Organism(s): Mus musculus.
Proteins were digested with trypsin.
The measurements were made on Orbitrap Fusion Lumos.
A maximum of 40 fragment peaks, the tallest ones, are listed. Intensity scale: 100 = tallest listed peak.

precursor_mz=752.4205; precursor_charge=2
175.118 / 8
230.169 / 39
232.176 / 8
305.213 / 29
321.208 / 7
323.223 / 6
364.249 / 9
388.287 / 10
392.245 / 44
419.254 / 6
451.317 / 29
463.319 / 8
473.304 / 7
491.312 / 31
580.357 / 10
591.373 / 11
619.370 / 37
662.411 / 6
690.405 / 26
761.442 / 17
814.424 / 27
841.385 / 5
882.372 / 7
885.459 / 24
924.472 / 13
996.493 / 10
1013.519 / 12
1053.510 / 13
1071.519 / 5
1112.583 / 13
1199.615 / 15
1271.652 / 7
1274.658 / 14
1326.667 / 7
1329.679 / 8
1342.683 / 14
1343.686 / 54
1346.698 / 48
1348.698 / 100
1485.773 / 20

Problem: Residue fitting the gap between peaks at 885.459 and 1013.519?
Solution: Difference 128.060, in line with glutamine (Q) (residue mass 128.059).

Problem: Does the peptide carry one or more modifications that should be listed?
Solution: Yes, this peptide has a TMTpro tag on the N-terminus, dioxidation on M6 and a TMTpro tag on K8.

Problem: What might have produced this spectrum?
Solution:
* [TMTpro]-SVQAAM[Dioxidation]EK[TMTpro]: 0.90

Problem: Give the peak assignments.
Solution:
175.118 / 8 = n/a
230.169 / 39 = n/a
232.176 / 8 = n/a
305.213 / 29 = tag ion
321.208 / 7 = n/a
323.223 / 6 = n/a
364.249 / 9 = a1
388.287 / 10 = n/a
392.245 / 44 = b1
419.254 / 6 = n/a
451.317 / 29 = y1
463.319 / 8 = a2
473.304 / 7 = b2-H2O
491.312 / 31 = b2
580.357 / 10 = y2
591.373 / 11 = a3
619.370 / 37 = b3
662.411 / 6 = a4
690.405 / 26 = b4
761.442 / 17 = b5
814.424 / 27 = y4
841.385 / 5 = n/a
882.372 / 7 = n/a
885.459 / 24 = y5
924.472 / 13 = b6
996.493 / 10 = y6-NH3
1013.519 / 12 = y6
1053.510 / 13 = b7
1071.519 / 5 = n/a
1112.583 / 13 = y7
1199.615 / 15 = n/a
1271.652 / 7 = n/a
1274.658 / 14 = n/a
1326.667 / 7 = n/a
1329.679 / 8 = n/a
1342.683 / 14 = n/a
1343.686 / 54 = n/a
1346.698 / 48 = n/a
1348.698 / 100 = n/a
1485.773 / 20 = n/a

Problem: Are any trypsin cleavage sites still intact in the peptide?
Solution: None present.

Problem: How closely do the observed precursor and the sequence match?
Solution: That is an error of +0.3 ppm, since the calculated m/z is 752.4203.

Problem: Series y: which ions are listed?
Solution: y1, y2, y4, y5, y6 and y7.